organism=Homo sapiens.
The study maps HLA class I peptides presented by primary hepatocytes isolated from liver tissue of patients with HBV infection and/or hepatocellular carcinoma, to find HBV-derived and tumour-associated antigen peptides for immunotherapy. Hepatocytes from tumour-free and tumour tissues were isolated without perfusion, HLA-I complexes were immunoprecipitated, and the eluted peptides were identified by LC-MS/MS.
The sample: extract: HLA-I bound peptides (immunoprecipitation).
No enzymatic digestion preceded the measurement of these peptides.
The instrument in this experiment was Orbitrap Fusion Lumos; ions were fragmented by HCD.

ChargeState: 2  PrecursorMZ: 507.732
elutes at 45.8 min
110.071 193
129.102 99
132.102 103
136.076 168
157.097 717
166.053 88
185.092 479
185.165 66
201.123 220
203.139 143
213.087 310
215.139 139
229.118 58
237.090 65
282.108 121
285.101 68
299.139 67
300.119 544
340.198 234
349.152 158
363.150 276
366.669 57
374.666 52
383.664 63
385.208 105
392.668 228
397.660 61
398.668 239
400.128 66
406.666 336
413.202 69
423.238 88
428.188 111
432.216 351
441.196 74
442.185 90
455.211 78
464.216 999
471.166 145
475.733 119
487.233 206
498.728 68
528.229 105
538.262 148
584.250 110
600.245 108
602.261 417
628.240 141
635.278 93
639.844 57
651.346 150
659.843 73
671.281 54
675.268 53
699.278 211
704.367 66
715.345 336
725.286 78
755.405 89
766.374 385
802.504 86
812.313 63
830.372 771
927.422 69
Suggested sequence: SPDLDM[Oxidation]HAL 0.99
Share of listed intensity explained: 74%
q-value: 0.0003
Organism: Homo sapiens
Neutral mass: 1013.449 Da
Residues the ladder does not order: none
Peak annotations:
m/z 110.071: imm. H
m/z 132.102: y1
m/z 157.097: a2
m/z 185.092: b2
m/z 201.123: DL-28 internal
m/z 203.139: y2
m/z 213.087: PD internal
m/z 229.118: DL internal
m/z 282.108: b3-18
m/z 285.101: M[Oxidation]H internal
m/z 300.119: b3
m/z 340.198: y3
m/z 385.208: a4
m/z 397.660: b7-18^2+
m/z 400.128: DM[Oxidation]H internal
m/z 406.666: b7^2+
m/z 413.202: b4
m/z 423.238: y4-64
m/z 432.216: y8-64^2+
m/z 441.196: PDLD internal
m/z 442.185: b8^2+
m/z 455.211: y8-18^2+
m/z 464.216: y8^2+
m/z 471.166: DM[Oxidation]HA internal
m/z 475.733: p-64^2+
m/z 487.233: y4
m/z 498.728: p-18^2+
m/z 528.229: b5
m/z 538.262: y5-64
m/z 584.250: y5-18
m/z 602.261: y5
m/z 651.346: y6-64
m/z 675.268: b6
m/z 715.345: y6
m/z 766.374: y7-64
m/z 830.372: y7
m/z 927.422: y8